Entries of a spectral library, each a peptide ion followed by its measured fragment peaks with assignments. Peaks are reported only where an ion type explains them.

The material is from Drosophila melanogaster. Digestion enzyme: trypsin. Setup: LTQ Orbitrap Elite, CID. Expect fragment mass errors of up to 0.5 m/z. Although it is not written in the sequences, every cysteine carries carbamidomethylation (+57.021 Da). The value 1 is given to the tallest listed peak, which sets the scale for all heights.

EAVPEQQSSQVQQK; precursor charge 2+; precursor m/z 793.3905
```text
m/z: 386.4; ab: 0.03; annotation: y3-NH3
m/z: 403.4; ab: 0.01; annotation: y3
m/z: 502.4; ab: 0.03; annotation: y4
m/z: 644.0; ab: 1.00; annotation: y11 2+
m/z: 693.7; ab: 0.16; annotation: y12 2+
m/z: 717.7; ab: 0.04; annotation: y6
m/z: 804.6; ab: 0.07; annotation: y7
m/z: 932.7; ab: 0.06; annotation: y8
m/z: 1060.7; ab: 0.07; annotation: y9
m/z: 1165.7; ab: 0.02; annotation: b11-H2O
m/z: 1286.8; ab: 0.12; annotation: y11
m/z: 1287.9; ab: 0.03; annotation: y11 isotope
```
Certainty: 99%